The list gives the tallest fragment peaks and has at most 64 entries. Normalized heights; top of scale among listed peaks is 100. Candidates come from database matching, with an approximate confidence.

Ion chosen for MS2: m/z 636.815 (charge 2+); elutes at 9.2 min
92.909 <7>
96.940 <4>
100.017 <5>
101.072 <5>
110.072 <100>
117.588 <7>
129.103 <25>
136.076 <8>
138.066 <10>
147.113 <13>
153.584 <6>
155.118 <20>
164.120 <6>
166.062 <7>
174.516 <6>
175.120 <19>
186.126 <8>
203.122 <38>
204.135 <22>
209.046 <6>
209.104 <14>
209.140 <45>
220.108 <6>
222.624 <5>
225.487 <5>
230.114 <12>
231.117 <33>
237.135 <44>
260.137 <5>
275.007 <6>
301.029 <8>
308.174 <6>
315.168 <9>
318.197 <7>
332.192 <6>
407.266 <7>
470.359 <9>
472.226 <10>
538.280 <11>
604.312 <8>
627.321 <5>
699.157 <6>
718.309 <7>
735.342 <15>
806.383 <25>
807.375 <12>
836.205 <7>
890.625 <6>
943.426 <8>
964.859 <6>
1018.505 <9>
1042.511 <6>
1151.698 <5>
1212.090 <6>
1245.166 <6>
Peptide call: VMVHAMGTNQGK, probability 99%
PTMs: none
Elemental formula: C52H89N17O16S2
Bond coverage: 8 of 11
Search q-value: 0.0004
Protein: Uncharacterized protein (NITMOv2_2506, A0A0K2GDK2)
Position in protein: 140-151
Species: Nitrospira moscoviensis
Precursor neutral mass: 1271.615 Da
Order taken from the database: V1-M2, G7-N9
Peak annotations: 147.113 (y1), 204.135 (y2), 332.192 (y3), 604.312 (y6), 735.342 (y7), 806.383 (y8), 943.426 (y9), 472.226 (y9^2), 1042.511 (y10), 231.117 (b2), 538.280 (b5), 129.103 (y1-H2O), 186.126 (y2-H2O), 315.168 (y3-NH3), 718.309 (y7-NH3), 203.122 (a2), 209.104 (int. HA), 209.140 (int. VH-CO), 237.135 (int. VH), 308.174 (int. VHA), 101.072 (immonium Q), 110.072 (immonium H)

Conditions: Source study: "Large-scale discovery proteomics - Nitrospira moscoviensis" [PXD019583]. The sample is from Nitrospira moscoviensis. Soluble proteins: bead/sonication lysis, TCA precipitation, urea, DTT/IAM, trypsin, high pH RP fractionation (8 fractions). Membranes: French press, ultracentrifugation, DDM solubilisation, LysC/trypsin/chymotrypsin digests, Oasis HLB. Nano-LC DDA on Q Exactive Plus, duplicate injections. Peptides were produced with trypsin as the protease.